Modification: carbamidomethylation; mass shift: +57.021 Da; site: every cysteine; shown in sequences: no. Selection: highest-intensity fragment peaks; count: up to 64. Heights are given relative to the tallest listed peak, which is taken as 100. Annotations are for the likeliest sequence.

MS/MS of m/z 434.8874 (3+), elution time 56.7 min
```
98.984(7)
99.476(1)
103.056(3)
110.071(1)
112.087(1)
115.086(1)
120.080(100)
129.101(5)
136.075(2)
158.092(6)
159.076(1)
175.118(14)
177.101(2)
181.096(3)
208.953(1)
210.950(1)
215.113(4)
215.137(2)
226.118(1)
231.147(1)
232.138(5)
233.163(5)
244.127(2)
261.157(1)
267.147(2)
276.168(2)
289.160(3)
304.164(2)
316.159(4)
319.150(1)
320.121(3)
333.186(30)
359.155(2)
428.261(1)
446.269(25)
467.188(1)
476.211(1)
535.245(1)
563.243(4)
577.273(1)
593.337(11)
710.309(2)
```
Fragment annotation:
imm R-NH3	112.087
imm F	120.080
y1-NH3	158.092
internal-TG	159.076
y1	175.118
y2-NH3	215.113
internal-IT	215.137
b2-H2O	226.118
y2	232.138
internal-FI-CO	233.163
b2	244.127
internal-FI	261.157
y3-NH3	316.159
internal-DGF	320.121
y3	333.186
b3	359.155
y4-H2O	428.261
y4	446.269
internal-DGFF	467.188
a5	535.245
b5	563.243
y5	593.337
b6	710.309
Candidate peptides:
  DKDGFFFITGR (prob. 0.98)
Molecular formula: C61H87N15O17; Error: -0.1 ppm; Share of listed intensity explained: 85%; Source protein: Acetyl-coenzyme A synthetase (PHATRDRAFT_bd645, B7S3P0); Residues: 585-595; Taxon: Phaeodactylum tricornutum

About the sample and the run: Source species: Phaeodactylum tricornutum. The sample: material: cells. Digestion: trypsin. MS instrument: Q Exactive Plus.